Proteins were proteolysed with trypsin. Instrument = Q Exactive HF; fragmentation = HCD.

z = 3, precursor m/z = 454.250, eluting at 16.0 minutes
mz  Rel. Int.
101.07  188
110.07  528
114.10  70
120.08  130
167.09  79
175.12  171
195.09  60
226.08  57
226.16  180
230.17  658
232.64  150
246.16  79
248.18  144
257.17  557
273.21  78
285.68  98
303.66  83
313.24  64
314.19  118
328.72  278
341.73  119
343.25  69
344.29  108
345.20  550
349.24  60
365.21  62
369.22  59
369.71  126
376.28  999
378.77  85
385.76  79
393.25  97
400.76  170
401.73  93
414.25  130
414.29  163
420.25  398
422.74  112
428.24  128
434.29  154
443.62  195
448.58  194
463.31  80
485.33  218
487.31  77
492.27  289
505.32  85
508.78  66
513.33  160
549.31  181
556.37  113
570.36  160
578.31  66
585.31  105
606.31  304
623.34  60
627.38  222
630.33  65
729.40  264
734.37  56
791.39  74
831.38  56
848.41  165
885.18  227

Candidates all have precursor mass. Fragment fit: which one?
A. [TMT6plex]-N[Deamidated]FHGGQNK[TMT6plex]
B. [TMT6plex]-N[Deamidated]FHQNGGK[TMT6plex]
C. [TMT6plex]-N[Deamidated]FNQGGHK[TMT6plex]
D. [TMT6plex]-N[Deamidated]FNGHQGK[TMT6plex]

Result: C, [TMT6plex]-N[Deamidated]FNQGGHK[TMT6plex].

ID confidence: almost certain
Assignments:
376.28  y1
513.33  y2
257.17  y2++
570.36  y3
285.68  y3++
627.38  y4
314.19  y4++
508.78  y7++
345.20  b1
492.27  b2
606.31  b3
734.37  b4
791.39  b5
848.41  b6
369.71  y5-NH3++
831.38  b6-NH3
448.58  parent-NH3+++
167.09  internal-GH-CO
195.09  internal-GH
101.07  immonium Q
110.07  immonium H
120.08  immonium F
230.17  intact tag